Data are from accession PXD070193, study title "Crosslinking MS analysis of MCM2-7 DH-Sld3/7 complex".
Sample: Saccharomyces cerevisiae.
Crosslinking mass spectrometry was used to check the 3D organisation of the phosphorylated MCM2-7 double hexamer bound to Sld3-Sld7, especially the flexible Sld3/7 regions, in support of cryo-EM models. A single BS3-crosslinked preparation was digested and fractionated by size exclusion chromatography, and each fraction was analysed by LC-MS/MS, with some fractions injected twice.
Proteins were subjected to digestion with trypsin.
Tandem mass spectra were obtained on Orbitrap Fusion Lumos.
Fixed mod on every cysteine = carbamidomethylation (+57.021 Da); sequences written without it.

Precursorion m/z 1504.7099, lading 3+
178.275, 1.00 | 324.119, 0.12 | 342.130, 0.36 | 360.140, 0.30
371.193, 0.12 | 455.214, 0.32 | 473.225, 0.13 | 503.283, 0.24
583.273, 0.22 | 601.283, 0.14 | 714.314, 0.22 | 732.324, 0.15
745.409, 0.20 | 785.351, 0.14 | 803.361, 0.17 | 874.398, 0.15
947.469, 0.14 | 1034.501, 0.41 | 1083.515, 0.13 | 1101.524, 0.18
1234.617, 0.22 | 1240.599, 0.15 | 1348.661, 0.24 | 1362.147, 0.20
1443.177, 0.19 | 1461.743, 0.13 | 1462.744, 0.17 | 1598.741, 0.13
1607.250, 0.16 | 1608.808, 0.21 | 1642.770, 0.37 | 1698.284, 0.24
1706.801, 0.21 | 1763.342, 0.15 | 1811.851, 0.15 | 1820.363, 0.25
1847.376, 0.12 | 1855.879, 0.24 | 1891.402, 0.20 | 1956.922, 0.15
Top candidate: ETELQMAANLQANNVYQDNERDQEVFLNSLSSDEINELK [0.90]
Matched intensity: 56%; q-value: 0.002; Neutral mass: 4511.108 Da; Residues whose order the peaks leave open: E1-E3, N9-L10, Q11-V15, Y16-V25, S29-L30, S32-D33, E34-I35, N36-K39
Fragment annotation: 342.130: b3-H2O, 360.140: b3, 371.193: int(ELQ), 455.214: b4-H2O, 473.225: b4, 503.283: y4, 583.273: b5-H2O, 601.283: b5, 714.314: b6-H2O, 732.324: b6, 745.409: y6, 785.351: b7-H2O, 803.361: b7, 874.398: b8, 947.469: y8, 1034.501: y9, 1083.515: b10-H2O, 1101.524: b10, 1234.617: y11, 1348.661: y12, 1443.177: y24 2+, 1461.743: y13, 1462.744: y13 isotope, 1608.808: y14